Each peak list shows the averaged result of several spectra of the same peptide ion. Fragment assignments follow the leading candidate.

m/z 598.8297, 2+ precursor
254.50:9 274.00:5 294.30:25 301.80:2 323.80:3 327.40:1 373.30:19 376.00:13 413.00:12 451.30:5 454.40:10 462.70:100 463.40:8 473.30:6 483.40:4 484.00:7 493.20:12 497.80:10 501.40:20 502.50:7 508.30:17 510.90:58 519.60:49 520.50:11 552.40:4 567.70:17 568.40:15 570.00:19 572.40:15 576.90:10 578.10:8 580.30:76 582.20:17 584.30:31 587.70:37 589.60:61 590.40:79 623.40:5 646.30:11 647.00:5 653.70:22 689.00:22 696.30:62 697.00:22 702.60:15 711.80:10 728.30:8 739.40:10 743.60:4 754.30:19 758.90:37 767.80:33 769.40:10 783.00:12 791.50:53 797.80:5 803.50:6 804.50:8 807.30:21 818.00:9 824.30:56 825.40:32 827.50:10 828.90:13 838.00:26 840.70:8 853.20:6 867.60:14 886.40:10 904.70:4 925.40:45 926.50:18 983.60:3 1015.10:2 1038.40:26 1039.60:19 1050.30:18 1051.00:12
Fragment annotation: 294.30 y2+ +FK, 508.30 y4+ +TL, 696.30 y6+ +ST, 824.30 y7+ +Q, 925.40 y8+ +T, 463.40 y8++, 1038.40 y9+ +L, 519.60 y9++, 373.30 b4+, 1050.30 b10+, 807.30 y7-NH3+, 886.40 b9-NH3+, 473.30 a5+, 589.60 precursor-H2O++, 825.40 y7+ isotope, 926.50 y8+ isotope, 1039.60 y9+ isotope
Assignment: ASLTQSTTLFK
Match probability: 99%
PTMs: none; Chemical formula: C53H89N13O18; Monoisotopic mass: 1195.6449 Da; Taxon: Escherichia coli; Residues whose order the peaks leave open: A1-S2, S6-T7, T8-L9

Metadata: organism=Escherichia coli. Fragmentation = CID. Fragment m/z values are accurate only to about 0.5.